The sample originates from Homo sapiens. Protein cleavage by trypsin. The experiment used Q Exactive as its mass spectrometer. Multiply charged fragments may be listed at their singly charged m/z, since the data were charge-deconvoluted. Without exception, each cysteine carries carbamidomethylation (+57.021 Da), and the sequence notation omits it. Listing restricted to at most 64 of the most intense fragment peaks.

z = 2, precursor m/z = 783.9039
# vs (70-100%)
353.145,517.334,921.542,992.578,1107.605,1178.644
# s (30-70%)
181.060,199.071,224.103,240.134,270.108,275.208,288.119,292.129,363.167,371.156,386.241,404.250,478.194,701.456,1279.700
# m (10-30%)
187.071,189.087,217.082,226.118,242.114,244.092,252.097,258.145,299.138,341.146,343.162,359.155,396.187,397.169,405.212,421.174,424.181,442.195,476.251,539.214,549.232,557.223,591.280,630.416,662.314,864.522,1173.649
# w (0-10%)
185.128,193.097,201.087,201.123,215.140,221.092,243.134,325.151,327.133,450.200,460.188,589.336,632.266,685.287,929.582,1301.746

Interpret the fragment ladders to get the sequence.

Since the precursor at m/z 783.9039 has charge 2+, its neutral mass is 1565.793 Da.

From a start of water plus a proton (19.018), the y ions read from the C-terminal end:
y2 275.208: +256.190 = a mass that would fit K + K
y3 404.250: +129.042 = E
y4 517.334: +113.084 = L/I
y5 630.416: +113.082 = L/I
y6 701.456: +71.040 = A
y7 864.522: +163.066 = Y
y8 921.542: +57.020 = G
y9 992.578: +71.036 = A
y10 1107.605: +115.027 = D
y11 1178.644: +71.039 = A
y12 1279.700: +101.056 = T
Whole peptide (MH+) minus the last y ion: 287.10 = a gap that this step does not resolve

b series (read from the N-terminus; start 1.007, a proton):
b2 217.082: +216.075 = perhaps D + T, or E + S (order unknown)
b3 288.119: +71.037 = A

Sequence with mass gaps: [216.075]ATADAGYALLE[256.190]. L = Leu or Ile.

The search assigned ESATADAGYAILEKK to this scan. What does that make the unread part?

216.075 Da is ES, whose residues add up to 216.075.
256.190 Da is KK, whose residues add up to 256.190.
Peptide mass: 1565.794 Da (calculated).

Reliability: 99%
Peak assignments:
185.13 → int AI
187.07 → int AD
189.09 → a2
193.10 → int GY-CO
199.07 → b2-H2O
215.14 → int LE-CO
217.08 → b2
221.09 → int GY
240.13 → int EK-H2O
243.13 → int LE
244.09 → int DAG
258.15 → int EK
270.11 → b3-H2O
275.21 → y2
288.12 → b3
292.13 → int AGY
359.16 → int ATAD
363.17 → int AGYA
371.16 → b4-H2O
386.24 → y3-H2O
404.25 → y3
405.21 → int GYAI
442.20 → b5-H2O
517.33 → y4
557.22 → b6-H2O
630.42 → y5
701.46 → y6
864.52 → y7
921.54 → y8
992.58 → y9
1107.61 → y10
1178.64 → y11
1279.70 → y12